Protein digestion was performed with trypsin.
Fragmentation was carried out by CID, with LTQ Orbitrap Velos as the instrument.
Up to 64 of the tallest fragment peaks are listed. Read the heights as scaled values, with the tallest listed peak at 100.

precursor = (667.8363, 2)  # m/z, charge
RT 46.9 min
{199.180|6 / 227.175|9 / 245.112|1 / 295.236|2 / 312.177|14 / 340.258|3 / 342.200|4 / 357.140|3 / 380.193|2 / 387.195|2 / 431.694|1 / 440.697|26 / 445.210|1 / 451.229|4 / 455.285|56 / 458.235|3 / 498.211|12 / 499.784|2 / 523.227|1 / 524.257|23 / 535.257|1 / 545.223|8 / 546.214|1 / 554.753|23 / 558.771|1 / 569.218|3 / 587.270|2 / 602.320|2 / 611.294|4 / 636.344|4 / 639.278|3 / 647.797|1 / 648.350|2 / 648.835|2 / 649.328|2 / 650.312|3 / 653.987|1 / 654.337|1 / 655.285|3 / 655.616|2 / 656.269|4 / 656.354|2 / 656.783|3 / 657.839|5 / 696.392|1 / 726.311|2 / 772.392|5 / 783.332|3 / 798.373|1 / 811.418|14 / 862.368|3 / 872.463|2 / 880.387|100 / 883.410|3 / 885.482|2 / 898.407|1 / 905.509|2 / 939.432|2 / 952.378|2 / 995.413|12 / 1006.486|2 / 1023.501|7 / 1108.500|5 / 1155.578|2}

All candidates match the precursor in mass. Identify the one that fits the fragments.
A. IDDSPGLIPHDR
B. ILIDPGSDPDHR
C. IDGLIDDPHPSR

Choose B, ILIDPGSDPDHR. How many b and y ions match? 3 for A, 18 for B and 1 for C.

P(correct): 99%
Peaks accounted for: 199.180 is a2; 227.175 is b2; 312.177 is y2; 340.258 is b3; 342.200 is int LID; 357.140 is int DPGS; 431.694 is y8-H2O^2+; 440.697 is y8^2+; 455.285 is b4; 498.211 is y9^2+; 524.257 is y4; 554.753 is y10^2+; 569.218 is int PGSDPD; 611.294 is y11^2+; 639.278 is y5; 696.392 is b7; 726.311 is y6; 783.332 is y7; 811.418 is b8; 880.387 is y8; 995.413 is y9; 1023.501 is b10; 1108.500 is y10